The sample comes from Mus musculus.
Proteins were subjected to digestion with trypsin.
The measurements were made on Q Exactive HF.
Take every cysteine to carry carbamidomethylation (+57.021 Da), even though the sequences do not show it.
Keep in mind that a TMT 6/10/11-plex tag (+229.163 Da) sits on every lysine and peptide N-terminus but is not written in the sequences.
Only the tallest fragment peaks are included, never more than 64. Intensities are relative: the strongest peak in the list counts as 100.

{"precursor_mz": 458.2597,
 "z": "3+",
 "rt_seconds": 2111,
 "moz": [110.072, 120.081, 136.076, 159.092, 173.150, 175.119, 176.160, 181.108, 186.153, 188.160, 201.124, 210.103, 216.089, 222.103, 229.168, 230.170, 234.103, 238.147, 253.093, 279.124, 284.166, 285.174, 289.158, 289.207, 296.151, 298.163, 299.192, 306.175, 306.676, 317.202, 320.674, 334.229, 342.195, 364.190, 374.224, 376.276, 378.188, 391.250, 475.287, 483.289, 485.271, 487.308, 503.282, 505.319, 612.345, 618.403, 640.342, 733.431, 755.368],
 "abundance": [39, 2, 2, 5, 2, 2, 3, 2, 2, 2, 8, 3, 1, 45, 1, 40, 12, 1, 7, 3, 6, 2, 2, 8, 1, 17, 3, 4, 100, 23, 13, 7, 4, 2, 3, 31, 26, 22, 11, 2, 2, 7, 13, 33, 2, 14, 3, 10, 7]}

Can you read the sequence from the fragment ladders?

The precursor ion (m/z 458.2597, charge 3+) has a neutral mass of 1371.757 Da.

Take water plus a proton (19.018) as the start and read the y series from the C-terminus:
y1 376.276: +357.258 = K(+229.16)
y2 505.319: +129.043 = E
y3 618.403: +113.084 = L/I
y4 733.431: +115.028 = D
Subtract the last y ion from the whole peptide (MH+): 639.33 = a stretch that the mass alone does not identify

b series, N-terminal end first, starting from the mass of a proton (1.007):
b1 317.202: +316.195 = S with the terminal +229.16
b2 503.282: +186.080 = W
b3 640.342: +137.060 = H
b4 755.368: +115.026 = D
From the last b ion to the whole peptide (MH+ - H2O): 599.39 = a stretch that the mass alone does not identify

The matched peptide is SWHDIEK, calculated mass 1371.755 Da. The mass differences alone cannot distinguish L from I.

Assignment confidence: 0.99
Fragment annotation: whole tag at 230.170, immonium H at 110.072, y(2) at 505.319, y(1) at 376.276, b(4)++ at 378.188, b(1) at 317.202, y(3) at 618.403, b(3)++ at 320.674, b(2) at 503.282, a(2) at 475.287, y(4) at 733.431, a(1) at 289.207, HD internal at 253.093, b(4) at 755.368, y(2)-H2O at 487.308, immonium W at 159.092, b(3) at 640.342, b(2)-H2O at 485.271, a(3) at 612.345